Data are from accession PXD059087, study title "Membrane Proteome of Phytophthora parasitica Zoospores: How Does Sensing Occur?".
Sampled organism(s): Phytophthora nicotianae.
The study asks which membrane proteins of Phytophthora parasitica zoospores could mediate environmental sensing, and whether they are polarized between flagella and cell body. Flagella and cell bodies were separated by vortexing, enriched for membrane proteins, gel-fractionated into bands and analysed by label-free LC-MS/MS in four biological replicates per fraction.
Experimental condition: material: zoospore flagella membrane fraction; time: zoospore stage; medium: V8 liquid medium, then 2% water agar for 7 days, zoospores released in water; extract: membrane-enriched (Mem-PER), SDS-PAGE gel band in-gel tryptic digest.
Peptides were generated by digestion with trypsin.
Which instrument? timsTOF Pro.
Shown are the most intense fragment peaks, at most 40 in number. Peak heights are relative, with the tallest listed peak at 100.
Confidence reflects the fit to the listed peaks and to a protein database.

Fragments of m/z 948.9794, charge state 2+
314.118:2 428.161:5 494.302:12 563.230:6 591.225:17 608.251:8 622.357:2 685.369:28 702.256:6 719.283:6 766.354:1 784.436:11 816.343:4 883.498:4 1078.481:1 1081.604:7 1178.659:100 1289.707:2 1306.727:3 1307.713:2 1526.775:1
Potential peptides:
#1 C[Pyro-carbamidomethyl]GINYQPPTVVPGGDLAR	0.40
Observed mass: 1895.944 Da
Peaks accounted for:
b3: 314.118
b4: 428.161
int PPTVV: 494.302
a5: 563.230
b5: 591.225
y7: 685.369
b6-17: 702.256
b6: 719.283
y8: 784.436
b7: 816.343
y9: 883.498
y11: 1081.604
y12: 1178.659
y13: 1306.727